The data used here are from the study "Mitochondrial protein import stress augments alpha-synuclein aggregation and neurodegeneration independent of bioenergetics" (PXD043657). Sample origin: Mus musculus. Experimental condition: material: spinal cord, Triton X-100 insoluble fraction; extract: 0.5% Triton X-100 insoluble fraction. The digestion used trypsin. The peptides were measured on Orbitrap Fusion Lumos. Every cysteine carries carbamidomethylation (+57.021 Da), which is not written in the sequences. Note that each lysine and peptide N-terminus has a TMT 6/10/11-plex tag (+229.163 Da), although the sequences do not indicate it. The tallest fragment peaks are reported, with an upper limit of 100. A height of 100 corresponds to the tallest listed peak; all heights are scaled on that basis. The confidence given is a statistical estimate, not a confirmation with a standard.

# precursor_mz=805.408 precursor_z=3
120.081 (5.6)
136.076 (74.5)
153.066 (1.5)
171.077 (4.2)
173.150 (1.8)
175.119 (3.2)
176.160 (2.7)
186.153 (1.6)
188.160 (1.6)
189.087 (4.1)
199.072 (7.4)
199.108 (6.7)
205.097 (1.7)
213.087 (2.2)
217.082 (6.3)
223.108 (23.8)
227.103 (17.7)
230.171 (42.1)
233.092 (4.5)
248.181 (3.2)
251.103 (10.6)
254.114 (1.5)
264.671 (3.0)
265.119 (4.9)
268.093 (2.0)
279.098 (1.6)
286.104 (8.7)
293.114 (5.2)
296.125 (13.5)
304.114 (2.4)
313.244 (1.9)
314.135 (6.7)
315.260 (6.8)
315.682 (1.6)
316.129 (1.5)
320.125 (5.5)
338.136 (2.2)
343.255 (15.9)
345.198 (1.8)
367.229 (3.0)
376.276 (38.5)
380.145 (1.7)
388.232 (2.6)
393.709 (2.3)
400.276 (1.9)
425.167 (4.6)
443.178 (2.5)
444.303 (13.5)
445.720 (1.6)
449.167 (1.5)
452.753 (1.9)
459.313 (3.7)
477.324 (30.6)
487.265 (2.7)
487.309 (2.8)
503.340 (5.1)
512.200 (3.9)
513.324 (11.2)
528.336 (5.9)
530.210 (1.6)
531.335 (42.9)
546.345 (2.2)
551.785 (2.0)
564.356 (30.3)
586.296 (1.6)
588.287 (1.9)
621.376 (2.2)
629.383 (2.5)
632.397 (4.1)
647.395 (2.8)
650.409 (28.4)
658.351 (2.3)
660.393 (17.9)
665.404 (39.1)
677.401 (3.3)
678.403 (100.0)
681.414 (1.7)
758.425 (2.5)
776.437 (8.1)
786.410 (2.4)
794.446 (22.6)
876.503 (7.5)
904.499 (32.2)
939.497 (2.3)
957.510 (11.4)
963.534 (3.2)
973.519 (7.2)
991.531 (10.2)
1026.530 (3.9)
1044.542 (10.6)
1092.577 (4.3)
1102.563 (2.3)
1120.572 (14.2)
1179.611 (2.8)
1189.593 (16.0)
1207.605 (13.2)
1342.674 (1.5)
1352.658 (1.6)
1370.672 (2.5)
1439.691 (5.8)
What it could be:
  ITSFPESESYSYETSTK - almost certain, 99%
Mods: only the fixed ones
Formula: C102[13C]8H166N20[15N]2O38
Share of listed intensity explained: 90%
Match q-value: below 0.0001
From protein: Microtubule-associated protein 1B (Map1b, P14873)
Location: 2010-2026
Organism: Mus musculus
Ion assignments:
120.08 → F immonium
136.08 → Y immonium
171.08 → int TS-H2O
189.09 → int TS
199.07 → int ES-H2O
199.11 → int PE-CO
217.08 → int ES
223.11 → int SY-CO
227.10 → int PE
230.17 → cleaved tag
233.09 → int SY-H2O
251.10 → int SY
265.12 → int YE-CO
286.10 → int SES-H2O
293.11 → int YE
296.13 → int PES-H2O
304.11 → int SES
314.14 → int PES
315.26 → a1
320.13 → int SYS-H2O
338.14 → int SYS
343.26 → b1
376.28 → y1
380.15 → int ESY
443.18 → int PESE
444.30 → b2
459.31 → y2-H2O
477.32 → y2
503.34 → a3
513.32 → b3-H2O
530.21 → int PESES
531.34 → b3
546.35 → y3-H2O
564.36 → y3
647.40 → y4-H2O
650.41 → a4
660.39 → b4-H2O
665.40 → y4
678.40 → b4
776.44 → y5-H2O
794.45 → y5
876.50 → a6
904.50 → b6
939.50 → y6-H2O
957.51 → y6
963.53 → a7
973.52 → b7-H2O
991.53 → b7
1026.53 → y7-H2O
1044.54 → y7
1092.58 → a8
1102.56 → b8-H2O
1120.57 → b8
1179.61 → a9
1189.59 → b9-H2O
1207.61 → b9
1342.67 → a10
1352.66 → b10-H2O
1370.67 → b10
1439.69 → b11-H2O